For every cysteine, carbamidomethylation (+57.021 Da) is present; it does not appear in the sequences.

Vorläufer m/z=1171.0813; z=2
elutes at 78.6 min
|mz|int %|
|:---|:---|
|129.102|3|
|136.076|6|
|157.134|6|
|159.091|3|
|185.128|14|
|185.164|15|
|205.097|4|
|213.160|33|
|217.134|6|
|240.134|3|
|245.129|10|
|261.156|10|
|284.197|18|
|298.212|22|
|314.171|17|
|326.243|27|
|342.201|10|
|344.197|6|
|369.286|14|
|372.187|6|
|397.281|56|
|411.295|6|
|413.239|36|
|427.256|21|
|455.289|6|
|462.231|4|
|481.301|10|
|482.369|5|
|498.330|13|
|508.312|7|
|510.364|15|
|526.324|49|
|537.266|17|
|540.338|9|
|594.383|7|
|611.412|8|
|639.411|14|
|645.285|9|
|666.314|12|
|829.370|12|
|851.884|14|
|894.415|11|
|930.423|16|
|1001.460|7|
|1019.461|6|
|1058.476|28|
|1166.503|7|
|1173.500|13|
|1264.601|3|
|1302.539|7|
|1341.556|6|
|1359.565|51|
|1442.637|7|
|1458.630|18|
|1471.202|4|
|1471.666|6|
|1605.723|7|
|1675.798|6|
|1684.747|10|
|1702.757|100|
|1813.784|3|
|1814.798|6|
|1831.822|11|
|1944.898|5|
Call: VIIALEPFVGEDGATYEFENK
How sure: 99%
Modifications: none
Elemental formula: C108H161N23O35
Calculated mass: 2340.1525 Da
Precursor mass error: -1.9 ppm
Intensity explained: 74%
Bonds covered: 17 of 20
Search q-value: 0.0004
Order not shown by the fragments: V1-I2, F18-E19, N20-K21
Peak labels:
mz,ion
129.10,y1-18
136.08,imm(Y)
157.13,internal-IA-28
185.13,internal-IA
185.16,a2
213.16,b2
217.13,internal-PF-28
245.13,internal-PF
261.16,y2
298.21,internal-IIA
314.17,internal-ALE
326.24,b3
344.20,internal-PFV
369.29,a4
372.19,y3-18
397.28,b4
411.30,internal-IIAL
427.26,internal-IALE
482.37,a5
510.36,b5
537.27,y4
611.41,a6
639.41,b6
645.29,internal-PFVGED
666.31,y5
829.37,y6
851.88,y15^2+
930.42,y7
1001.46,y8
1058.48,y9
1173.50,y10
1302.54,y11
1341.56,y12-18
1359.57,y12
1458.63,y13
1605.72,y14
1684.75,y15-18
1702.76,y15
1813.78,y16-18
1814.80,y16-17
1831.82,y16
1944.90,y17

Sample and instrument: Proteins were digested with trypsin. Instrument and fragmentation method: Q Exactive, HCD.